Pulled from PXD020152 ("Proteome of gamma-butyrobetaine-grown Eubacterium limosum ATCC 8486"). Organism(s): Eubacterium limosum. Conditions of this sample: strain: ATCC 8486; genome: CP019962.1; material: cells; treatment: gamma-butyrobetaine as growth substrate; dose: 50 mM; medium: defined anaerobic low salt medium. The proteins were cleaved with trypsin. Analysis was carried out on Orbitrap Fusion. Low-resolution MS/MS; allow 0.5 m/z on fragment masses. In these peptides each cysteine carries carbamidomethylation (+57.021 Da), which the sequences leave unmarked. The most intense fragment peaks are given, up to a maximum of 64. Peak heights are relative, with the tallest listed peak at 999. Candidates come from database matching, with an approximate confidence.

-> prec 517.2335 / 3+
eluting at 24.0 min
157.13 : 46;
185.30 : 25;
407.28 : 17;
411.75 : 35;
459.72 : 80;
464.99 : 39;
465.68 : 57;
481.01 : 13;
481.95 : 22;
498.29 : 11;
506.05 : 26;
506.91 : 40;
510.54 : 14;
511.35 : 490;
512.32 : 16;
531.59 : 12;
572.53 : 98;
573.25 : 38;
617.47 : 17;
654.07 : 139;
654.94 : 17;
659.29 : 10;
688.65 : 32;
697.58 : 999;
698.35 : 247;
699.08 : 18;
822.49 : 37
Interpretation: GVSYMENNAGWHGK (confidence 90%)
Modifications: none
Explained intensity: 70%
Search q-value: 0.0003
Measured neutral mass: 1548.679 Da
Fragment matches: y9 2+ at 506.91, y10 2+ +M at 572.53, y11 2+ +Y at 654.07, y12 2+ +S at 697.58, b2 +GV at 157.13, prec-H2O 3+ at 511.35